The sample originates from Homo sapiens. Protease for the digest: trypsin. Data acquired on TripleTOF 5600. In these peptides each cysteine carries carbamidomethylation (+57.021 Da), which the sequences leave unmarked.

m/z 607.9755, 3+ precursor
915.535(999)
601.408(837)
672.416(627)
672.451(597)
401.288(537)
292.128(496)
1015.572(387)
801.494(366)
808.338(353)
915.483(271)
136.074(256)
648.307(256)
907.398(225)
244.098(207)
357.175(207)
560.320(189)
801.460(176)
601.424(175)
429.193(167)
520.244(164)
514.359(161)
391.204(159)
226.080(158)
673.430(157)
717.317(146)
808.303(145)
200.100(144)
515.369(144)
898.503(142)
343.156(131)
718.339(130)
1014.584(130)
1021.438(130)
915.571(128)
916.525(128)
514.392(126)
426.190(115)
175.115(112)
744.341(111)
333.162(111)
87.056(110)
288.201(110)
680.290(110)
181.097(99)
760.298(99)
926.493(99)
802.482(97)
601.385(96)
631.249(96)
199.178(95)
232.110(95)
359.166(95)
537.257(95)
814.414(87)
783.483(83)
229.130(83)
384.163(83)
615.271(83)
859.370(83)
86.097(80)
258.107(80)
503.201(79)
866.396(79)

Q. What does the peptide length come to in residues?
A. A total of 15 residues.

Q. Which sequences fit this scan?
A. YQVEQCVNEASIIIR
Assignment confidence: very strong, 99%

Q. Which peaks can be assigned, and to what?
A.
imm(L/I): 86.097
imm(N): 87.056
imm(Y): 136.074
y2: 288.201
b2: 292.128
b3: 391.204
y3: 401.288
b4: 520.244
y5: 601.408
b5: 648.307
y6: 672.451
y7-H2O: 783.483
y7: 801.494
b6: 808.338
y8-NH3: 898.503
b7: 907.398
y8: 915.535
y9: 1014.584
b8: 1021.438

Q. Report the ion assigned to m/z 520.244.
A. The peak at m/z 520.244 is the ion b4, which here means the first 4 residues (YQVE), charge 1+.

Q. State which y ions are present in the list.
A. y2, y3, y5, y6, y7, y8 and y9.

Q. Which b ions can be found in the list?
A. b2, b3, b4, b5, b6, b7 and b8.

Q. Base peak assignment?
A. The identity of the m/z 915.535 peak is y8: the last 8 residues (NEASIIIR), charge 1+.